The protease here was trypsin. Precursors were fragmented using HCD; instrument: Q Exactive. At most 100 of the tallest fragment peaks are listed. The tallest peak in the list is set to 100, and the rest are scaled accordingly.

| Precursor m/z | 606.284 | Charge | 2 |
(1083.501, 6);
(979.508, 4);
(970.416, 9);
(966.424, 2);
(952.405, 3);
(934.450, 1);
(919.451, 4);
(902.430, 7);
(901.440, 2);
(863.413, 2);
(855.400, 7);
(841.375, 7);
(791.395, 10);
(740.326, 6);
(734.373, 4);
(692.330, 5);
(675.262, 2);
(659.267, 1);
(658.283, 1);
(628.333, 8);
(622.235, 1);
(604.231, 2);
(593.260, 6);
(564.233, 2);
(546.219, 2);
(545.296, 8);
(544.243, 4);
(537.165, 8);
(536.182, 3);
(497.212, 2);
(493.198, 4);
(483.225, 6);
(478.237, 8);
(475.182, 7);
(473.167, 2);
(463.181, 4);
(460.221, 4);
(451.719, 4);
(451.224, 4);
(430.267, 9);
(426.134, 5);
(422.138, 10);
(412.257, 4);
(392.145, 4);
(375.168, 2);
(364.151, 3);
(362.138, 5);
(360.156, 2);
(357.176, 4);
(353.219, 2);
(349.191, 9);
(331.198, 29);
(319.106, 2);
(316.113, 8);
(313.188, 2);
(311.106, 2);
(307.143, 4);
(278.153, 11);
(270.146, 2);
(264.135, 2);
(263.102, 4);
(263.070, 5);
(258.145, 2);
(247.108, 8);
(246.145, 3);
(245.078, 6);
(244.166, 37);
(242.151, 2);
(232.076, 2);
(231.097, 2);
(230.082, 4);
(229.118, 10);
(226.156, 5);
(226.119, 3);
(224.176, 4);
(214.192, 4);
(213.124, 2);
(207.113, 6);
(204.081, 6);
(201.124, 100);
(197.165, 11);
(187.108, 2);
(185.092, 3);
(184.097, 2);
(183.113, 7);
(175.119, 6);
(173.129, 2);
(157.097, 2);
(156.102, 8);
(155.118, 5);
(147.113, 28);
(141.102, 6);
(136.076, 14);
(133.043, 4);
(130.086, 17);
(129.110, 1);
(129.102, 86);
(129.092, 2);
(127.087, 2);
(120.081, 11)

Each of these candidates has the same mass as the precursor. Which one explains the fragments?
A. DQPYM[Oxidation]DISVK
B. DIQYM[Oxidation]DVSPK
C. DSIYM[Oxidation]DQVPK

Answer: B

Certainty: 0.99
Annotation: {"129.102": "y1-H2O", "130.086": "y1-NH3", "136.076": "imm Y", "147.113": "y1", "201.124": "a2", "226.156": "y2-H2O", "229.118": "b2", "244.166": "y2", "313.188": "y3-H2O", "331.198": "y3", "357.176": "b3", "362.138": "int M[Oxidation]DV", "412.257": "y4-H2O", "426.134": "int YM[Oxidation]D", "430.267": "y4", "483.225": "y8-H2O++", "545.296": "y5", "628.333": "y6-CH4SO", "692.330": "y6", "791.395": "y7-CH4SO", "855.400": "y7", "919.451": "y8-CH4SO", "966.424": "y8-NH3"}
Likely co-fragmented peptide: KIETFDEAMK, 2+, precursor 606.30. Ions: y2 278.153, y3 349.191, y4 478.237, y5 593.260, b6 734.373, y6 740.326, y7 841.375, b7 863.413, b8 934.450, y8 970.416, y9 1083.501